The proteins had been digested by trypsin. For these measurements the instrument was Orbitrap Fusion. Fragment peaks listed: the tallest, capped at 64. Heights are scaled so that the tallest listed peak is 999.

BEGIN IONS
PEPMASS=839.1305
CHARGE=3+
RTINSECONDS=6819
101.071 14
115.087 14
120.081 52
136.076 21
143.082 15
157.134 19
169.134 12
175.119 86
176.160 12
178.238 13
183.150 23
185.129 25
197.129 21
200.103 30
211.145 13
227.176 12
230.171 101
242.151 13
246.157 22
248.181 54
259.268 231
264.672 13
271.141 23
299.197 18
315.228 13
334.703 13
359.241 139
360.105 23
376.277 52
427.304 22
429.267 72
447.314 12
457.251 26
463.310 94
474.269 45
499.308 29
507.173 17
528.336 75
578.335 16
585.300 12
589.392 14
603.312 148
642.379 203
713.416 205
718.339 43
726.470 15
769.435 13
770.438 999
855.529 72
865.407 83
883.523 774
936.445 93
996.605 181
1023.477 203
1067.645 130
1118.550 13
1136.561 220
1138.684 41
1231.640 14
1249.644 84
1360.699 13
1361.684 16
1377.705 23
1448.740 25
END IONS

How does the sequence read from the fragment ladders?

The uncharged mass of the precursor at m/z 839.1305 (3+) is 2514.370 Da.

y series (read from the C-terminus; start 19.018, water plus a proton):
y1 175.119: +156.101 = R
y2 246.157: +71.038 = A
y3 359.241: +113.084 = L/I
y4 474.269: +115.028 = D
y5 603.312: +129.043 = E
y6 718.339: +115.027 = D
y7 865.407: +147.068 = F
y8 936.445: +71.038 = A
y9 1023.477: +87.032 = S
y10 1136.561: +113.084 = L/I
y11 1249.644: +113.083 = L/I
y12 1377.705: +128.061 = Q
y13 1448.740: +71.035 = A
Intact peptide (MH+) less the final y ion: 1066.64 = a gap, left open

Stepping through the b ions from the N-terminus, beginning from a proton (1.007):
b 429.267: +428.260 = a gap that may be A + Q, after taking off the terminal +229.16 (this step gives no order)
b 528.336: +99.069 = V
b 642.379: +114.043 = N
b 713.416: +71.037 = A
b 770.438: +57.022 = G
b 883.523: +113.085 = L/I
b 996.605: +113.082 = L/I
b 1067.645: +71.040 = A
b 1138.684: +71.039 = A

These singly charged ions give only part of the sequence: [428.260]VNAGLLAAQLLSAFDEDLAR. L stands for leucine or isoleucine, which have the same mass.

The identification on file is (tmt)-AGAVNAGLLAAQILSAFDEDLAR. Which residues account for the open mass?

(tmt)-AGA accounts for the 428.260 gap (calc. 428.259).
Calculated mass 2514.364 Da; observed 2514.370 Da.

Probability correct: 99%
Fragment assignments: imm(Q) at 101.071, internal AA-28 at 115.087, imm(F) at 120.081, internal AA at 143.082, internal LA-28 at 157.134, y1 at 175.119, internal LA at 185.129, internal AQ at 200.103, internal LL at 227.176, whole tag at 230.171, internal QI at 242.151, y2 at 246.157, internal AAQ at 271.141, y3 at 359.241, internal DED at 360.105, b3 at 429.267, y4 at 474.269, internal FDED at 507.173, b4 at 528.336, y5-18 at 585.300, y5 at 603.312, b5 at 642.379, b6 at 713.416, y6 at 718.339, b7 at 770.438, a8 at 855.529, y7 at 865.407, b8 at 883.523, y8 at 936.445, b9 at 996.605, y9 at 1023.477, b10 at 1067.645, y10-18 at 1118.550, y10 at 1136.561, b11 at 1138.684, y11-18 at 1231.640, y11 at 1249.644, y12 at 1377.705, y13 at 1448.740